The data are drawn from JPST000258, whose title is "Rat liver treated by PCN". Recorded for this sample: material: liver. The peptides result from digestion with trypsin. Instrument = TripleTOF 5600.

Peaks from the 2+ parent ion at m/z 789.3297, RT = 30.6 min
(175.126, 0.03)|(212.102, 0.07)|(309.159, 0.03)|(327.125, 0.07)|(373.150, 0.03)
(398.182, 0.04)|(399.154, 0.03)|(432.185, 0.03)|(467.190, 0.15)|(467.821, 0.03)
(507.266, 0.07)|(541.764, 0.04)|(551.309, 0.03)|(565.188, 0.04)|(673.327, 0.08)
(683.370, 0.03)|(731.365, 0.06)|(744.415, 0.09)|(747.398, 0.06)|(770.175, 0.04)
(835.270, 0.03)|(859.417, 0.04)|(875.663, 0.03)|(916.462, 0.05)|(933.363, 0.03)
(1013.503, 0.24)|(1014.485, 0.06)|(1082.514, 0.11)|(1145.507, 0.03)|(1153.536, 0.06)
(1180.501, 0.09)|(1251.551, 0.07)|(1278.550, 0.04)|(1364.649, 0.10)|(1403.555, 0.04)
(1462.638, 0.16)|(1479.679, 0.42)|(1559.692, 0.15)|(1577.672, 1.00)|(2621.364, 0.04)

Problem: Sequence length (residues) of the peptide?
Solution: It contains 15 residues.

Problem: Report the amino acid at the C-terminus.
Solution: Arginine, i.e. R.

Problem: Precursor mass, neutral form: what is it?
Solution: Neutral mass = 2 × (m/z − 1.00728) = 1576.645 Da.

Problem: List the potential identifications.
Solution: DPNAS(ph)PGDAGEQAIR (prob. 0.99)

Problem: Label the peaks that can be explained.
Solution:
y7: 744.415
y8: 859.417
y9: 916.462
y10: 1013.503
y11: 1180.501
y12: 1251.551
y14: 1462.638
b3: 327.125
b14: 1403.555
y11-H3PO4: 1082.514
y11-H3PO4++: 541.764
y14-H3PO4: 1364.649
b5-H3PO4: 467.190
p: 1577.672

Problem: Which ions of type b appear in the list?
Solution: b3 and b14.